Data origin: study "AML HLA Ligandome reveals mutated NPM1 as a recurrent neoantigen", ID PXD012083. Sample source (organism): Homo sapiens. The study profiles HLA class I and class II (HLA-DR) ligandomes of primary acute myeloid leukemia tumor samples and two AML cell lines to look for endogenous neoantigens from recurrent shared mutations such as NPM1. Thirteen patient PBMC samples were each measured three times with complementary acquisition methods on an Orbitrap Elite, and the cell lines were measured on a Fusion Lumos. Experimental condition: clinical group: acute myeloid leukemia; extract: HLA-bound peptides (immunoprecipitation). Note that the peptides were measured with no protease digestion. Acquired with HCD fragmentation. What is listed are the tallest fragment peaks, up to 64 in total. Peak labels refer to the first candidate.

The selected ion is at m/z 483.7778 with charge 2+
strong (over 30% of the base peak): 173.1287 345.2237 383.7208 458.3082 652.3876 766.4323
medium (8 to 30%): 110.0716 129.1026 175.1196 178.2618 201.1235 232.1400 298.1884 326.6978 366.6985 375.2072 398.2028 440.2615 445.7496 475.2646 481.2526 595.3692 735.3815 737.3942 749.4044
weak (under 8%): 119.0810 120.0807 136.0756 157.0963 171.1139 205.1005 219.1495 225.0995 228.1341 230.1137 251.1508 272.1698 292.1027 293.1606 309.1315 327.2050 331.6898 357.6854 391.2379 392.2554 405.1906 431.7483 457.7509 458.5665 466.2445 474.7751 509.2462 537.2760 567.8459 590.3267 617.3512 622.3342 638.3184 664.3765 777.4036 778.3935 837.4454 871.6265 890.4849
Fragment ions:
  110.0716 immonium H
  171.1139 int(LG)
  173.1287 a2
  175.1196 y1
  201.1235 b2
  228.1341 int(LN)
  232.1400 y2
  251.1508 int(HL)
  298.1884 y5^2
  309.1315 int(NGH)
  326.6978 y6^2
  345.2237 y3
  375.2072 y7-17^2
  383.7208 y7^2
  431.7483 y8-17^2
  440.2615 y8^2
  458.3082 y4
  474.7751 p-18^2
  475.2646 p-17^2
  481.2526 a5
  509.2462 b5
  595.3692 y5
  622.3342 b6
  652.3876 y6
  749.4044 y7-17
  766.4323 y7
Peptide matches:
* SLNGHLLGR [99%]
Mods: none; Monoisotopic mass: 965.5407 Da; Matched intensity: 72%; Taxon: Homo sapiens; Order not shown by the fragments: none